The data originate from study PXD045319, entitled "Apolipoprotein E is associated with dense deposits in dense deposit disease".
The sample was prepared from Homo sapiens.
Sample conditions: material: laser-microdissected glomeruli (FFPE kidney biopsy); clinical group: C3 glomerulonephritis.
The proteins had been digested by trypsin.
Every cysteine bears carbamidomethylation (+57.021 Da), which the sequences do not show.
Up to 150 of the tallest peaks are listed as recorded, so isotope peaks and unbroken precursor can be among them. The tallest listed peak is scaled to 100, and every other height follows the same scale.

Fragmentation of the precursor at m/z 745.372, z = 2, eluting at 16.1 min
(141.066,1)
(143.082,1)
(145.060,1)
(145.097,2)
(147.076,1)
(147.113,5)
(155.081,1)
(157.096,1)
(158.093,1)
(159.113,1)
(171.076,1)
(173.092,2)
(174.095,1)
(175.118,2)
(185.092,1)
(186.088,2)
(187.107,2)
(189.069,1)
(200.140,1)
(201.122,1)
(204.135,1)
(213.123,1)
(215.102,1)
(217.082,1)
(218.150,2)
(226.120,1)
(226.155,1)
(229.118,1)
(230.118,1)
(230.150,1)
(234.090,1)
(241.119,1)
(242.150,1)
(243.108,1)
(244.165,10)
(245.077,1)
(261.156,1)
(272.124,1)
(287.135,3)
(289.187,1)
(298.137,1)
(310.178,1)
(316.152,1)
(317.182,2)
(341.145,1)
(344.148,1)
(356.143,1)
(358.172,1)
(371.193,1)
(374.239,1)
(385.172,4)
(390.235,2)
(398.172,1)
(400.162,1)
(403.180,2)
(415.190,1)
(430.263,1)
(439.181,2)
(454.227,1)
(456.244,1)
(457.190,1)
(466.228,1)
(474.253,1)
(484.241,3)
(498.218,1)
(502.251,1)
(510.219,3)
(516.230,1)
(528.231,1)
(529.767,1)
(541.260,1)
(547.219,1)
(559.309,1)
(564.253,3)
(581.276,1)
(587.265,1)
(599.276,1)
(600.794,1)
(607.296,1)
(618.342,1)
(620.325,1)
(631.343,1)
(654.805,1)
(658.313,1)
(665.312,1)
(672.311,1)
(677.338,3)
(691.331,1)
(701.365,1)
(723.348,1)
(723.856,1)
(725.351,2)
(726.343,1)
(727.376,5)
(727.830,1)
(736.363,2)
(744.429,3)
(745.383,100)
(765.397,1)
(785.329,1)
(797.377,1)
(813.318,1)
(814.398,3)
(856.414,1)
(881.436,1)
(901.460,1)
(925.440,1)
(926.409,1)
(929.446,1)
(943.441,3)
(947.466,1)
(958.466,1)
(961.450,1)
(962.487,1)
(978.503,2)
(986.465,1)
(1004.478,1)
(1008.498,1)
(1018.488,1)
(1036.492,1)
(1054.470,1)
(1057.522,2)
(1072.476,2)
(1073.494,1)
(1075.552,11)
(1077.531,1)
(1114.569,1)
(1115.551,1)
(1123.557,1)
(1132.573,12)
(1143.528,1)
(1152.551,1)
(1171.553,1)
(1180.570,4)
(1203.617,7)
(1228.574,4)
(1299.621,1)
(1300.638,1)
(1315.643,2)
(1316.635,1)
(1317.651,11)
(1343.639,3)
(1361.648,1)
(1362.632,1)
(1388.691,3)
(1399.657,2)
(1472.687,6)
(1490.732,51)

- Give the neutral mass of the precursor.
  1488.729 Da, which is the difference m/z − 1.00728 multiplied by 2.

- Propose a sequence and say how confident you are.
  TANAGPPRPSSSGYK
Estimated confidence: very strong, 99%

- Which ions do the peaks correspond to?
  1132.573	y11+
1317.651	y13+
1075.552	y10+
1203.617	y12+
147.113	y1+
1180.570	b13+
1343.639	b14+
287.135	b3+
1388.691	y14+
145.097	a2+
173.092	b2+
1315.643	a14+
736.363	p-H2O++
978.503	y9+
725.351	y7+
310.178	y2+
1115.551	y11-NH3+
1300.638	y13-NH3+
358.172	b4+
765.397	b8+
1316.635	a14+ 13C
272.124	internal PSS
541.260	y5+
415.190	b5+
454.227	y4+
398.172	b5-NH3+
1123.557	b12+
1299.621	y13-H2O+
341.145	b4-NH3+
155.081	b2-H2O+
529.767	y10-NH3++
1114.569	y11-H2O+
881.436	y8+
672.311	b14++
243.108	internal NAG
1018.488	b11-H2O+
174.095	b2+ 13C
226.120	internal AGP

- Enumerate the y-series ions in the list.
  y1, y2, y4, y5, y7, y8, y9, y10, y11, y12, y13 and y14.